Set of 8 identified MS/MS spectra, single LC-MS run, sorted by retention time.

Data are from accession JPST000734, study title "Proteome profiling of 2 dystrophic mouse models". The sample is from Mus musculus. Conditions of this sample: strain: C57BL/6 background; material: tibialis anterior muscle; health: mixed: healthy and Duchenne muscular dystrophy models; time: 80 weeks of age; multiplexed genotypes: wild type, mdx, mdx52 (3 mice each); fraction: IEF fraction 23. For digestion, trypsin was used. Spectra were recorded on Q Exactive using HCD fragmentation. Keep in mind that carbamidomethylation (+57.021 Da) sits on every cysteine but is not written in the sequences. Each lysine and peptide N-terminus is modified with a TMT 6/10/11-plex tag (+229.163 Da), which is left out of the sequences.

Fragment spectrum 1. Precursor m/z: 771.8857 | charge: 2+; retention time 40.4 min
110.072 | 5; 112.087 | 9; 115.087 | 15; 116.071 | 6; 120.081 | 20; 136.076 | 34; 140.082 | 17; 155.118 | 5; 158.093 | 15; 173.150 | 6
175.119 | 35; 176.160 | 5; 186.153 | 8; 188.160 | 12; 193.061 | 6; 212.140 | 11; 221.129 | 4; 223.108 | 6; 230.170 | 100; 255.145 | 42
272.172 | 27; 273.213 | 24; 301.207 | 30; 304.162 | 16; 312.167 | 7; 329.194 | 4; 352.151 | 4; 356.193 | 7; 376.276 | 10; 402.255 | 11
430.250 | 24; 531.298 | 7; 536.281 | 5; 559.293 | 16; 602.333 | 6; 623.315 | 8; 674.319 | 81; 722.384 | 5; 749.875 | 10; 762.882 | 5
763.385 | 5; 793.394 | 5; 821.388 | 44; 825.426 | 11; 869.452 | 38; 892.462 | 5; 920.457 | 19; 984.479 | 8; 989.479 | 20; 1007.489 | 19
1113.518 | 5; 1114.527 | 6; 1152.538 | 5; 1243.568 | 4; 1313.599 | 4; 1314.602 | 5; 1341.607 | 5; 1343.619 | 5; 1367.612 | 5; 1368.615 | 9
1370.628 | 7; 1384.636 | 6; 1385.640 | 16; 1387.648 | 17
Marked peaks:
- y1 +R, 175.12
- y2 +P, 272.17
- y4 +YT, 536.28
- y5 +S, 623.32
- y6 +V, 722.38
- y7 +F, 869.45
- y8 +D, 984.48
- y9 +E, 1113.52
- b1 +A, 301.21
- b2 +E, 430.25
- b3 +E, 559.29
- b4 +D, 674.32
- b5 +F, 821.39
- b6 +V, 920.46
- b7 +S, 1007.49
- y1-NH3, 158.09
- y2-NH3, 255.15
- y3-NH3, 356.19
- b7-H2O, 989.48
- b8-H2O, 1152.54
- a1, 273.21
- a2, 402.26
- a3, 531.30
- a5, 793.39
- a6, 892.46
- precursor-H2O++, 762.88
- int SYT, 352.15
- R-NH3 immonium, 112.09
- F immonium, 120.08
- Y immonium, 136.08
- tag ion, 230.17
- precursor-H2O++ isotope, 763.39
- y9 isotope, 1114.53
Candidates: {"AEEDFVSYTPR": "very strong, 99%"}

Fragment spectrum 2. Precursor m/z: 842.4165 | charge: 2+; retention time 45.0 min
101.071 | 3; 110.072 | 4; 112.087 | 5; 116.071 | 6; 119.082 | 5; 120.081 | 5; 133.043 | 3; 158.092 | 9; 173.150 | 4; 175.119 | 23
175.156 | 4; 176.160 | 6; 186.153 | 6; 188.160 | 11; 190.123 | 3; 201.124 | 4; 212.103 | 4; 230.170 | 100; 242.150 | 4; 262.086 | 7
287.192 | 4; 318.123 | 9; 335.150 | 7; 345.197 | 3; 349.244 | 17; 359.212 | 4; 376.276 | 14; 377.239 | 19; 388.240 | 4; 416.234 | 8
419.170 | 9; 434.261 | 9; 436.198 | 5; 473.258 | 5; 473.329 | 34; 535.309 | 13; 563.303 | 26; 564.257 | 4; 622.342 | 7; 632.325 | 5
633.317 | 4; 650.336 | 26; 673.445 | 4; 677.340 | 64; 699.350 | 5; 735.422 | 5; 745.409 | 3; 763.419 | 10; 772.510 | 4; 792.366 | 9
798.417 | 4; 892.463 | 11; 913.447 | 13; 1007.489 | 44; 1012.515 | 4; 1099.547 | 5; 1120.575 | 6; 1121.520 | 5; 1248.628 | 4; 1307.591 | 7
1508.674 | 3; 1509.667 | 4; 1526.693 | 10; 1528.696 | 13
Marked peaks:
- y1 +R, 175.12
- y2 +C, 335.15
- y3 +T, 436.20
- y4 +Q, 564.26
- y5 +L, 677.34
- y6 +D, 792.37
- y9 +SIE, 1121.52
- y11 +GE, 1307.59
- b1 +F, 377.24
- b2 +G, 434.26
- b3 +E, 563.30
- b4 +S, 650.34
- b5 +I, 763.42
- b6 +E, 892.46
- b7 +D, 1007.49
- b8 +L, 1120.58
- b9 +Q, 1248.63
- y1-NH3, 158.09
- y2-NH3, 318.12
- y3-NH3, 419.17
- b4-H2O, 632.33
- b5-H2O, 745.41
- a1, 349.24
- a3, 535.31
- a4, 622.34
- a5, 735.42
- int SI, 201.12
- int LQ, 242.15
- int TC, 262.09
- Q immonium, 101.07
- R-NH3 immonium, 112.09
- F immonium, 120.08
- C(cam) immonium, 133.04
- tag ion, 230.17
Candidates: {"FGESIEDLQTCR": "very strong, 99%"}
Apparently also in the isolation window: GEGPEVDVSLPK (2+, m/z 842.98): y1 376.28, b2 416.23, b3 473.26, y2 473.33, y4 673.45, b5 699.35, y5 772.51, b6 798.42, b7 913.45, b8 1012.52, b9 1099.55

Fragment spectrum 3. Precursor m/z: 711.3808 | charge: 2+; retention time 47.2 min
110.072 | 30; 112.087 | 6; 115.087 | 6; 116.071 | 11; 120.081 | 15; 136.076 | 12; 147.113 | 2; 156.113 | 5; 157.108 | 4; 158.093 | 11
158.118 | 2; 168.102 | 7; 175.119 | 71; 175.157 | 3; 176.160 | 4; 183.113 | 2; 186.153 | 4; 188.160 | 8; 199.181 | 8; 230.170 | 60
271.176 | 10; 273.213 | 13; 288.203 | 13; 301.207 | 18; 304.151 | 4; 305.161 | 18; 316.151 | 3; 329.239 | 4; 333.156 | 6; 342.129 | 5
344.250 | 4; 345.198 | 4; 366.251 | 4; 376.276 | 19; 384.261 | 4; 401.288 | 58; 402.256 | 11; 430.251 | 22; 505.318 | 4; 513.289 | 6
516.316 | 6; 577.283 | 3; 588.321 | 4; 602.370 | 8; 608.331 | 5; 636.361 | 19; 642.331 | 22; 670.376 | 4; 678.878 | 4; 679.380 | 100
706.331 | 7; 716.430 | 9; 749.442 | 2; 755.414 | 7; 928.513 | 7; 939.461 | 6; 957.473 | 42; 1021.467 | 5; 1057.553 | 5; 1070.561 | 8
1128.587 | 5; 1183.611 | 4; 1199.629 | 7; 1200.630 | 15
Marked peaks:
- y1 +R, 175.12
- y2 +I, 288.20
- y3 +L, 401.29
- y4 +D, 516.32
- y6 +LS, 716.43
- b1 +A, 301.21
- b2 +E, 430.25
- b3 +M[+15.9949], 577.28
- b4 +E, 706.33
- b7 +LSD, 1021.47
- y1-H2O, 157.11
- y1-NH3, 158.09
- y2-NH3, 271.18
- y3-NH3, 384.26
- y8-CH4SO, 928.51
- y9-CH4SO, 1057.55
- b3-CH4SO, 513.29
- b4-CH4SO, 642.33
- b5-CH4SO, 755.41
- b7-CH4SO, 957.47
- b8-CH4SO, 1070.56
- a1, 273.21
- a2, 402.26
- precursor-CH4SO++, 679.38
- int LSD, 316.15
- R-NH3 immonium, 112.09
- tag ion, 230.17
Candidates: {"AEM[+15.9949]ELSDLIR": "very strong, 99%"}

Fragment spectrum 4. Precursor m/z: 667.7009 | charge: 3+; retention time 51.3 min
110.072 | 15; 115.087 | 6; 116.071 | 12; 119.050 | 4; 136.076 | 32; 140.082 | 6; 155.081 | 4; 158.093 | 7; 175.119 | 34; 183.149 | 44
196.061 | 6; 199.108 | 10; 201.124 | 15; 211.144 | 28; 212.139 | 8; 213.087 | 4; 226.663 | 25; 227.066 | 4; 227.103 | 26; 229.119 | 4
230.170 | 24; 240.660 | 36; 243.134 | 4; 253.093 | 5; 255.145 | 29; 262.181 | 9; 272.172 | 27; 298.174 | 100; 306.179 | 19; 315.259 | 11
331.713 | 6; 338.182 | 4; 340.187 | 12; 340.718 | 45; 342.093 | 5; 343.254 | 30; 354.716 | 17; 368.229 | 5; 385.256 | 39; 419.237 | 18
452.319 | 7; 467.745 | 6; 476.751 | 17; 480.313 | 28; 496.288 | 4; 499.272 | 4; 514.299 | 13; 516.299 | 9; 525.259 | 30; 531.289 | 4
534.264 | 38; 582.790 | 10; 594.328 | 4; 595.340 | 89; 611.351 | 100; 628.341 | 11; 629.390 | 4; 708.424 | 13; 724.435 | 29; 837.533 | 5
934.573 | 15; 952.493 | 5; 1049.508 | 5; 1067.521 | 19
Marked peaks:
- y1 +R, 175.12
- y2 +P, 272.17
- y3 +I, 385.26
- y4 +E, 514.30
- y5 +P, 611.35
- y5++, 306.18
- y6 +L, 724.44
- y8 +PI, 934.57
- b1 +L, 343.25
- b2 +H, 480.31
- b2++, 240.66
- b3 +D, 595.34
- b3++, 298.17
- b4 +I, 708.42
- b4++, 354.72
- b5++ +E, 419.24
- b6 +D, 952.49
- b6++, 476.75
- b7 +D, 1067.52
- b7++, 534.26
- b8++ +P, 582.79
- y1-NH3, 158.09
- y2-NH3, 255.15
- y3-NH3, 368.23
- y4-H2O, 496.29
- y5-NH3, 594.33
- y9-H2O++, 516.30
- b6-H2O++, 467.75
- b7-H2O, 1049.51
- b7-H2O++, 525.26
- a1, 315.26
- a2, 452.32
- int PI-CO, 183.15
- int PE-CO, 199.11
- int DI-CO, 201.12
- int PI, 211.14
- int DP, 213.09
- int PE, 227.10
- int DI, 229.12
- int IE, 243.13
- int HD, 253.09
- int LPE, 340.19
- H immonium, 110.07
- tag ion, 230.17
Candidates: {"LHDIEDDPILPEIPR": "very strong, 99%"}

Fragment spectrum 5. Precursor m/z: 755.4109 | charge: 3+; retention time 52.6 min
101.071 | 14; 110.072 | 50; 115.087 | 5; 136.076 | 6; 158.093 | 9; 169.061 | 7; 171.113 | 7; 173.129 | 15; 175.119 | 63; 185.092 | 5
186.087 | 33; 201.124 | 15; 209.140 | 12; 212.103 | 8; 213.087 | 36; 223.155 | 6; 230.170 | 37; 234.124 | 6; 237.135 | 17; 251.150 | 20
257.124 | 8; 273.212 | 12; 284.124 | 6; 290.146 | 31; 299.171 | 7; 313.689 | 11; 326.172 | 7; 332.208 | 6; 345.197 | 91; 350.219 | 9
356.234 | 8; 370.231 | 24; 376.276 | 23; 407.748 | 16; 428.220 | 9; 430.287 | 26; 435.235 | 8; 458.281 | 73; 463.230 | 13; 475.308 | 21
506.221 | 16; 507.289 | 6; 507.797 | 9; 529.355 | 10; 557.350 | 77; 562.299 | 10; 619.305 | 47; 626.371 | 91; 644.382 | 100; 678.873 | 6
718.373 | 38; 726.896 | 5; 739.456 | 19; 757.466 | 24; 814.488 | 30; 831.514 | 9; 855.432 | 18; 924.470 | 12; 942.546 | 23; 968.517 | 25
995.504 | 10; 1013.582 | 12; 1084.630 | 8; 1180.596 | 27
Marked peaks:
- y1 +R, 175.12
- y2 +D, 290.15
- y4 +SE, 506.22
- y5 +L, 619.31
- y6 +V, 718.37
- y7 +H, 855.43
- y7++, 428.22
- y8 +L, 968.52
- y10 +PD, 1180.60
- b1 +D, 345.20
- b2 +L, 458.28
- b3 +V, 557.35
- b4 +S, 644.38
- b5 +L, 757.47
- b6 +G, 814.49
- b7 +Q, 942.55
- b8 +A, 1013.58
- b9 +A, 1084.63
- y1-NH3, 158.09
- b4-H2O, 626.37
- b5-H2O, 739.46
- a2, 430.29
- a3, 529.36
- int LG, 171.11
- int SL-CO, 173.13
- int PD-CO, 185.09
- int GQ, 186.09
- int SL, 201.12
- int HV-CO, 209.14
- int PD, 213.09
- int LH-CO, 223.16
- int HV, 237.14
- int LH, 251.15
- int GQA, 257.12
- int APD, 284.12
- int LGQ, 299.17
- int PDL, 326.17
- int LHV, 350.22
- int PDLH, 463.23
- int PDLHV, 562.30
- Q immonium, 101.07
- H immonium, 110.07
- tag ion, 230.17
Candidates: {"DLVSLGQAAPDLHVLSEDR": "very strong, 99%"}

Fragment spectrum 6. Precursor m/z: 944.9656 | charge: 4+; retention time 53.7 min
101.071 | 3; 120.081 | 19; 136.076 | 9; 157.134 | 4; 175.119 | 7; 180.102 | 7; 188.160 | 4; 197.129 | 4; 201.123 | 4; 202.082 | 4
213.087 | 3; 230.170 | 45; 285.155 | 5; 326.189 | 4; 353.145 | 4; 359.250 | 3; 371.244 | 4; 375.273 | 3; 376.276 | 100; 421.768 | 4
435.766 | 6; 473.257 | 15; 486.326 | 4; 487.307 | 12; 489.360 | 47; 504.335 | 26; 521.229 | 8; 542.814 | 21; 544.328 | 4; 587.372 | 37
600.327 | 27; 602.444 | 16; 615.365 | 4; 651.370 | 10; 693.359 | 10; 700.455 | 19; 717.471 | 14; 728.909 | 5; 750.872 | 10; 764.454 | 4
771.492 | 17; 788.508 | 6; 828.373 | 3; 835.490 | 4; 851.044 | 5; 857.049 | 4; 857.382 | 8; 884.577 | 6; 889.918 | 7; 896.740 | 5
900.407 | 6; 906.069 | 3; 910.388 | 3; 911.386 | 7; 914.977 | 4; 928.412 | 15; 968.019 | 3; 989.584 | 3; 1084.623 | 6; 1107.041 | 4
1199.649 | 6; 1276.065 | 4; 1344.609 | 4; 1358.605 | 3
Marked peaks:
- y1 +K, 376.28
- y2 +Q, 504.34
- y3 +M[+15.9949], 651.37
- y3++, 326.19
- y4 +L, 764.45
- y5 +A, 835.49
- b4++, 371.24
- b5++ +E, 435.77
- b7 +VD, 1084.62
- b7++, 542.81
- b8 +D, 1199.65
- b8++, 600.33
- b10++ +AD, 693.36
- b11++ +D, 750.87
- b13++ +YD, 889.92
- b20+++, 857.05
- b21++ +F, 1358.61
- b21+++, 906.07
- y1-NH3, 359.25
- y2-H2O, 486.33
- y2-NH3, 487.31
- y3-CH4SO, 587.37
- y4-CH4SO, 700.46
- y5-CH4SO, 771.49
- y6-CH4SO, 884.58
- b20-H2O++, 1276.07
- Q immonium, 101.07
- F immonium, 120.08
- Y immonium, 136.08
- tag ion, 230.17
- b20+++ isotope, 857.38
Candidates: {"IRLEEVDDADDYDNRESGCSFLLALM[+15.9949]QK": "very strong, 99%"}

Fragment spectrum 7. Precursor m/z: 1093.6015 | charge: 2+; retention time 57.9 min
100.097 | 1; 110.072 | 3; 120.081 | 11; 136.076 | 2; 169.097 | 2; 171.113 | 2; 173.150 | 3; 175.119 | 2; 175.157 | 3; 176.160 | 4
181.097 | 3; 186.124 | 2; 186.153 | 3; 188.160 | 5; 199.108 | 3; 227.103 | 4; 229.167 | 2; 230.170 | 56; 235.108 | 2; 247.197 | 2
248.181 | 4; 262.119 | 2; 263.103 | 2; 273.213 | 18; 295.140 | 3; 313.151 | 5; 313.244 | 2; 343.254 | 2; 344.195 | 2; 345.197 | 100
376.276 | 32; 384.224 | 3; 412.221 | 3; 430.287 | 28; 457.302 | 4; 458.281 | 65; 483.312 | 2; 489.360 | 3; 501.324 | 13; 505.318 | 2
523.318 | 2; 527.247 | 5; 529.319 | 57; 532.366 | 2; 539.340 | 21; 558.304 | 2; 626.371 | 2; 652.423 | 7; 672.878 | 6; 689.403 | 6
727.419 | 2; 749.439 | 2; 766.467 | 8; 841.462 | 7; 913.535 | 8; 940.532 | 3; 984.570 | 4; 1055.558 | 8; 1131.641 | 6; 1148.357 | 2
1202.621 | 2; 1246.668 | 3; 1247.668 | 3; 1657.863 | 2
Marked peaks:
- y1 +K, 376.28
- y2 +Y, 539.34
- y3 +L, 652.42
- y4 +N, 766.47
- y5 +F, 913.54
- y6 +A, 984.57
- y7 +F, 1131.64
- y8 +D, 1246.67
- b1 +D, 345.20
- b2 +L, 458.28
- b3 +A, 529.32
- b4 +P, 626.37
- b5 +T, 727.42
- b6 +N, 841.46
- b7 +V, 940.53
- b8 +D, 1055.56
- b9 +F, 1202.62
- y4-NH3, 749.44
- a2, 430.29
- a3, 501.32
- int AP, 169.10
- int PT-CO, 171.11
- int PT-H2O, 181.10
- int PT, 199.11
- int DF-CO, 235.11
- int FN, 262.12
- int DF, 263.10
- int PTN-H2O, 295.14
- int PTN, 313.15
- int PTNV, 412.22
- int PTNVD, 527.25
- F immonium, 120.08
- Y immonium, 136.08
- tag ion, 230.17
- y8 isotope, 1247.67
Candidates: {"DLAPTNVDFAFNLYK": "very strong, 99%"}

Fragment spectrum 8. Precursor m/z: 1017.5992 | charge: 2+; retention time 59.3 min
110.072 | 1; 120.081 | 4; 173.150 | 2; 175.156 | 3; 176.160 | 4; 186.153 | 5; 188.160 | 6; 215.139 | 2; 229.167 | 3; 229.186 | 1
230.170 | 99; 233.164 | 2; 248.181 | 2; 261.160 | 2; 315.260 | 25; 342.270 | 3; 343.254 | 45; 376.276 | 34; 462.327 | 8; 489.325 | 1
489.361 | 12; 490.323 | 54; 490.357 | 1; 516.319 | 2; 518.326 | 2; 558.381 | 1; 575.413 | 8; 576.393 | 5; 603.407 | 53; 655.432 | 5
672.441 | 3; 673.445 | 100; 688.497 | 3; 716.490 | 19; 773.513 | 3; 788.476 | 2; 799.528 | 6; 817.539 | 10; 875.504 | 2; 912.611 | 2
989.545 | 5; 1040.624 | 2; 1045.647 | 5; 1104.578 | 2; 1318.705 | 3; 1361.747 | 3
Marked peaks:
- y1 +K, 376.28
- y2 +L, 489.36
- y3 +S, 576.39
- y4 +P, 673.45
- y5 +D, 788.48
- y6 +S, 875.50
- y7 +N, 989.55
- y8 +D, 1104.58
- y10 +TL, 1318.71
- b1 +I, 343.25
- b2 +F, 490.32
- b3 +L, 603.41
- b4 +I, 716.49
- b5 +T, 817.54
- b7 +LD, 1045.65
- b10 +NSD, 1361.75
- y3-H2O, 558.38
- y4-H2O, 655.43
- b5-H2O, 799.53
- b6-H2O, 912.61
- a1, 315.26
- a2, 462.33
- a3, 575.41
- a4, 688.50
- int IT, 215.14
- int FL-CO, 233.16
- int FL, 261.16
- F immonium, 120.08
- tag ion, 230.17
Candidates: {"IFLITLDNSDPSLK": "very strong, 99%"}